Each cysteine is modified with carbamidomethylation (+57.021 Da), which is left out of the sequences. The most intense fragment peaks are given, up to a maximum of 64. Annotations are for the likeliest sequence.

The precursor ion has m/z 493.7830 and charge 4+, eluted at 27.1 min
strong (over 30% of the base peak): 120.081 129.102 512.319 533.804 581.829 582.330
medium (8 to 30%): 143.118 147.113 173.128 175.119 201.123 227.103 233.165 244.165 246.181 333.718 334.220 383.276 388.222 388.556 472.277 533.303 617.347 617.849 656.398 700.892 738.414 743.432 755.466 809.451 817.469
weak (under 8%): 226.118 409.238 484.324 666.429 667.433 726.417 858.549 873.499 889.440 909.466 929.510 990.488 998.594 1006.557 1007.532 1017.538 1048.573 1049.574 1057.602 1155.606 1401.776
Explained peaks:
  120.081 F immonium
  129.102 y(1)-18
  147.113 y(1)
  173.128 a(2)
  201.123 b(2)
  246.181 y(2)
  472.277 y(4)
  533.303 b(16)^3
  656.398 y(6)
  700.892 y(13)^2
  755.466 y(7)
  809.451 b(9)-18
  998.594 y(9)
Proposed sequence: VTSGVKPASFDKVAIPEVK
Confidence: almost certain, 99%
PTMs: none; Calculated monoisotopic mass: 1971.1041 Da; Error: -0.6 ppm; Matched intensity: 39%; Backbone bonds with an ion: 9 of 18; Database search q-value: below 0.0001; Protein match: Serine/threonine-protein kinase WNK1 (WNK1, Q9H4A3); Neutral mass: 1971.103 Da; Order taken from the database: V1-T2, S3-K6, P7-F10, D11-K12, A14-I15

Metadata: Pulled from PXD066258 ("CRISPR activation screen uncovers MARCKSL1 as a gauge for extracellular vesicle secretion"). Sample species: Homo sapiens. Proteins were proteolysed with trypsin. Fragmentation was done with HCD.